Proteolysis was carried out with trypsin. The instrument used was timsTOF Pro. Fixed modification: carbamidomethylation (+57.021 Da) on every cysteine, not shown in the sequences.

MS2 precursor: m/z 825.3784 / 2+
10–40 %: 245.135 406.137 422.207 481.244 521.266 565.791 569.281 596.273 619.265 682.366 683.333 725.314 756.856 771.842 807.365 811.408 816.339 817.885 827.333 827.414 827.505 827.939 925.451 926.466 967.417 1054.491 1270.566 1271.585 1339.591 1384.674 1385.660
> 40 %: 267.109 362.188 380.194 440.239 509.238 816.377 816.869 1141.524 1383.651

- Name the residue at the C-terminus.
  Arginine (R).

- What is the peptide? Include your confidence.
  HELESENELEQHR, probability 99%

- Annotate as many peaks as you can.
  [(267.11, "b2"), (362.19, "b3-18"), (380.19, "b3"), (440.24, "y3"), (481.24, "a4"), (509.24, "b4"), (569.28, "y4"), (596.27, "b5"), (682.37, "y5"), (683.33, "y11-18^2"), (725.31, "b6"), (756.86, "y12^2"), (811.41, "y6"), (816.38, "p-18^2"), (816.87, "p-17^2"), (925.45, "y7"), (1054.49, "y8"), (1141.52, "y9"), (1270.57, "y10"), (1383.65, "y11")]

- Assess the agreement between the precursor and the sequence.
  Calculated m/z: 825.3793; error: -1.1 ppm.

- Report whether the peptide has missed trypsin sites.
  There are none.

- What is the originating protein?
  Myosin heavy chain (EDS130_LOCUS17796, A0A814KYG7, Adineta ricciae), residues 2170 to 2182 (other genes whose proteins hold it: 28).

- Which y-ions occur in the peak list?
  y3, y4, y5, y6, y7, y8, y9, y10, y11 and y12.